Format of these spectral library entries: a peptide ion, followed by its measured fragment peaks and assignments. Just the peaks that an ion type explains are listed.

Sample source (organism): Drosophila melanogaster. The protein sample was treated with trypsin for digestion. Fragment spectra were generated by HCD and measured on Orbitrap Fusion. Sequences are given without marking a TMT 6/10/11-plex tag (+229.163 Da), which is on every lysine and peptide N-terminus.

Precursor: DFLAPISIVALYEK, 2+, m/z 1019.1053
120.08;24 <imm(F)>
136.08;9 <imm(Y)>
183.15;8 <int. PI-CO>
201.12;7 <int. IS>
211.14;6 <int. PI>
230.17;100 <whole tag>
280.17;6 <int. PIS-H2O>
298.18;7 <int. PIS>
345.20;26 <b1>
376.28;70 <y1>
464.27;12 <a2>
492.26;31 <b2>
505.32;15 <y2>
577.35;18 <a3>
581.36;5 <int. PISIVA>
605.35;51 <b3>
648.39;9 <a4>
668.38;14 <y3>
676.39;48 <b4>
781.47;9 <y4>
852.50;14 <y5>
886.52;7 <b6>
951.57;12 <y6>
973.55;8 <b7>
1151.69;8 <y8>
1185.71;7 <b9>
1361.82;15 <y10>
Assignment confidence: 99%

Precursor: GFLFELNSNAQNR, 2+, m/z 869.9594
120.08;11 <imm(F)>
158.09;10 <y1-NH3>
175.12;43 <y1>
202.08;8 <int. NS>
230.17;98 <whole tag>
259.20;14 <a1>
272.14;18 <y2-NH3>
277.12;7 <int. FE>
287.19;50 <b1>
289.16;8 <y2>
390.20;5 <int. LFE>
400.19;9 <y3-NH3>
406.26;53 <a2>
417.22;7 <y3>
434.26;83 <b2>
471.23;6 <y4-NH3>
488.26;14 <y4>
519.35;27 <a3>
547.34;71 <b3>
585.27;10 <y5-NH3>
602.30;10 <y5>
666.42;17 <a4>
689.33;15 <y6>
694.41;51 <b4>
786.35;13 <y7-NH3>
795.46;22 <a5>
803.38;23 <y7>
823.46;100 <b5>
860.95;9 <precursor-H2O 2+>
861.45;23 <precursor-NH3 2+>
899.43;6 <y8-NH3>
908.54;7 <a6>
916.46;49 <y8>
936.54;35 <b6>
1022.59;5 <a7>
1027.49;5 <y9-H2O>
1045.50;30 <y9>
1050.58;22 <b7>
1137.61;9 <b8>
1192.57;44 <y10>
1251.66;13 <b9>
1305.65;25 <y11>
1322.69;8 <b10>
1452.72;11 <y12>
Assignment confidence: 99%

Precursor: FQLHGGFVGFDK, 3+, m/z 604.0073
120.08;30 <imm(F)>
195.09;4 <int. HG>
230.17;46 <whole tag>
252.11;5 <int. HGG>
262.12;4 <int. GGF>
376.28;75 <y1>
377.24;13 <b1>
378.22;43 <b4 2+>
406.73;58 <b5 2+>
435.24;96 <b6 2+>
477.30;7 <a2>
491.30;29 <y2>
505.30;74 <b2>
508.78;20 <b7 2+>
590.39;24 <a3>
618.38;92 <b3>
638.37;20 <y3>
695.39;100 <y4>
727.45;5 <a4>
755.44;10 <b4>
794.46;29 <y5>
869.48;7 <b6>
941.53;6 <y6>
998.55;8 <y7>
1055.57;17 <y8>
Assignment confidence: 99%

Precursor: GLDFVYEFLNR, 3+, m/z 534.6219
120.08;19 <imm(F)>
136.08;43 <imm(Y)>
158.09;2 <y1-NH3>
175.12;9 <y1>
228.13;1 <int. LN>
230.17;2 <whole tag>
233.16;3 <int. FL-CO>
249.12;2 <int. EF-CO>
261.16;2 <int. FL>
265.12;9 <int. YE-CO>
272.13;8 <y2-NH3>
277.12;2 <int. EF>
287.19;2 <b1>
289.16;8 <y2>
293.11;11 <int. YE>
372.28;2 <a2>
385.22;3 <y3-NH3>
400.28;4 <b2>
402.25;12 <y3>
440.18;4 <int. YEF>
515.30;100 <b3>
532.29;3 <y4-NH3>
549.31;39 <y4>
634.38;13 <a4>
660.35;6 <y5-H2O>
662.37;72 <b4>
678.36;30 <y5>
733.44;11 <a5>
761.44;29 <b5>
824.39;2 <y6-NH3>
841.42;41 <y6>
896.51;1 <a6>
924.50;4 <b6>
940.49;2 <y7>
1053.54;2 <b7>
Assignment confidence: 99%

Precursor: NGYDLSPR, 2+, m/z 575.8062
136.08;2 <imm(Y)>
158.09;7 <y1-NH3>
175.12;16 <y1>
185.09;1 <int. SP>
201.12;1 <int. LS>
230.17;24 <whole tag>
255.15;47 <y2-NH3>
272.17;17 <y2>
316.22;5 <a1>
336.12;2 <int. GYD>
342.18;7 <y3-NH3>
344.21;13 <b1>
359.20;6 <y3>
373.24;1 <a2>
401.24;9 <b2>
454.28;7 <y4-H2O>
472.29;82 <y4>
536.30;7 <a3>
564.30;12 <b3>
566.80;5 <precursor-H2O 2+>
567.30;8 <precursor-NH3 2+>
570.29;2 <y5-NH3>
587.32;3 <y5>
662.30;5 <b4-NH3>
679.33;100 <b4>
750.38;2 <y6>
764.42;3 <a5>
792.41;19 <b5>
807.40;9 <y7>
851.45;7 <a6>
861.43;6 <b6-H2O>
879.44;19 <b6>
Assignment confidence: 99%